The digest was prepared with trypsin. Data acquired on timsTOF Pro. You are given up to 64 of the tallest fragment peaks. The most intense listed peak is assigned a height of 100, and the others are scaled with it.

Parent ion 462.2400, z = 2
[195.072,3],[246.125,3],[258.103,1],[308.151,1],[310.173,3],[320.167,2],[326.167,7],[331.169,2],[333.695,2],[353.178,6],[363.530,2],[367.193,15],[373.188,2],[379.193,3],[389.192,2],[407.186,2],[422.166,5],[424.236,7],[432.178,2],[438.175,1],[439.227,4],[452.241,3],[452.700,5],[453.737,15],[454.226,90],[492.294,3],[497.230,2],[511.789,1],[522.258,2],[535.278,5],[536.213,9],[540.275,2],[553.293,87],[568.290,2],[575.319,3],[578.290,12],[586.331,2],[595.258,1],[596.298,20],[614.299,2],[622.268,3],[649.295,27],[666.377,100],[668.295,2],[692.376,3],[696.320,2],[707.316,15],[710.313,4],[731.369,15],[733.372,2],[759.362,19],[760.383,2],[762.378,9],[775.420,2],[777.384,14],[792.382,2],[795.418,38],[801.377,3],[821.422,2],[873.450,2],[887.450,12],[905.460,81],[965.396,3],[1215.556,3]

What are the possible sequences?
QEIVSGYK 99%

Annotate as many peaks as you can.
258.10 [b2]; 310.17 [y2]; 333.70 [y6²⁺]; 353.18 [b3-H2O]; 367.19 [y3]; 407.19 [VSGY internal]; 454.23 [y4]; 535.28 [y5-H2O]; 553.29 [y5]; 596.30 [b6-H2O]; 666.38 [y6]; 759.36 [b7-H2O]; 795.42 [y7]

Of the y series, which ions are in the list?
y2, y3, y4, y5, y6 and y7.

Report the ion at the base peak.
The peak at m/z 666.377 is y6: the last 6 residues (IVSGYK), charge 1+.